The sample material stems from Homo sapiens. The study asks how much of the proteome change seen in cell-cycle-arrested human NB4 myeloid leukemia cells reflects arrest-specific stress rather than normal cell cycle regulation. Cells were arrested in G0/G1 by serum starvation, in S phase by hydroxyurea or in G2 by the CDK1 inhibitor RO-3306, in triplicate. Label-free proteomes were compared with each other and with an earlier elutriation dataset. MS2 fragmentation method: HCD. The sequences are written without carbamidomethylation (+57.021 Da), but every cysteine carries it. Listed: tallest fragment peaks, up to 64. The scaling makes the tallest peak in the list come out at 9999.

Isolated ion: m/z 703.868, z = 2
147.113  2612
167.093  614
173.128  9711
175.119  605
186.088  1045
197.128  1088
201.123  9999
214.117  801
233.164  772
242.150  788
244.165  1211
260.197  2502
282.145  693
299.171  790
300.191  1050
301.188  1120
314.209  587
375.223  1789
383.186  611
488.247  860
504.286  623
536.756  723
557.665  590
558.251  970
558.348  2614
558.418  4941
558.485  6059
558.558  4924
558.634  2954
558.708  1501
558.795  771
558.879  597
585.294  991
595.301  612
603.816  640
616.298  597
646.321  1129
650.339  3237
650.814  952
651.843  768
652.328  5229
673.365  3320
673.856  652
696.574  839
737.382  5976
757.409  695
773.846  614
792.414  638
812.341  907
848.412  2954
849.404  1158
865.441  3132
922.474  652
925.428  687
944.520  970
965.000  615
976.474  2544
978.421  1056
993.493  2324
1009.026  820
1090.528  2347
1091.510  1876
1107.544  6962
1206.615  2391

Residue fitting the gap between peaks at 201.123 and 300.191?
Measured gap 99.068 versus residue mass 99.068: a match to valine (V).

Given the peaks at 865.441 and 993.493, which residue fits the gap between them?
The separation is 128.052, consistent with glutamine (Q) at residue mass 128.059.

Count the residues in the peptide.
A total of 12 residues.

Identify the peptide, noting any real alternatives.
SLVNQQSFQDIK 99%

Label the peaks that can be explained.
147.113 = y1 | 173.128 = a2 | 201.123 = b2 | 214.117 = internal VN | 260.197 = y2 | 300.191 = b3 | 375.223 = y3 | 488.247 = y8-H2O(2+) | 595.301 = y10-NH3(2+) | 603.816 = y10(2+) | 651.843 = y11-NH3(2+) | 737.382 = y6 | 848.412 = y7-NH3 | 865.441 = y7 | 976.474 = y8-NH3 | 993.493 = y8 | 1090.528 = y9-NH3 | 1107.544 = y9 | 1206.615 = y10